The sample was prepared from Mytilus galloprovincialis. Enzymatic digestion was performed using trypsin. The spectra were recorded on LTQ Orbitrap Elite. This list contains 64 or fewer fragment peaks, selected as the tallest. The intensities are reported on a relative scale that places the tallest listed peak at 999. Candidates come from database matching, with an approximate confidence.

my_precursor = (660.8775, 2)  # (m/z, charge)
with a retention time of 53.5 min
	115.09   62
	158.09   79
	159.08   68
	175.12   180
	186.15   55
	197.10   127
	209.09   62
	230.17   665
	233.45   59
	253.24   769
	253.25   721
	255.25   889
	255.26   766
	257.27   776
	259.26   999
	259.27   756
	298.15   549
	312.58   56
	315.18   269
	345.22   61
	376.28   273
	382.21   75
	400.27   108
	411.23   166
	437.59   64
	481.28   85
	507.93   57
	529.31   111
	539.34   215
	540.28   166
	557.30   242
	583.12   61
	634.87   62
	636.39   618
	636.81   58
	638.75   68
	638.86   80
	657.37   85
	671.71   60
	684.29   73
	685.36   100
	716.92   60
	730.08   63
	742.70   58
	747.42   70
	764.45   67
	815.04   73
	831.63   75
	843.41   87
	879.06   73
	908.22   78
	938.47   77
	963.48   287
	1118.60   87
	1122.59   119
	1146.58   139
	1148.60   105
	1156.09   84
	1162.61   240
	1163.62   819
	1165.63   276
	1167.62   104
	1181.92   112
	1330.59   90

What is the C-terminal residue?
Lysine, symbol K.

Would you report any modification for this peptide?
Yep: a TMT 6/10/11-plex tag on K9.

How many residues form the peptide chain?
9 residues long.

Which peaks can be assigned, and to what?
159.08 b2; 230.17 whole tag; 298.15 b3-NH3; 315.18 b3; 376.28 y1; 411.23 b4-NH3; 529.31 a5; 539.34 y2; 540.28 b5-NH3; 557.30 b5; 636.39 y3; 657.37 a6; 685.36 b6; 747.42 y4-NH3; 764.45 y4

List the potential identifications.
TGRLEQPYK[+229.1629] (99%)

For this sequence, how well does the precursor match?
Error +0.3 ppm vs. calculated m/z 660.8773.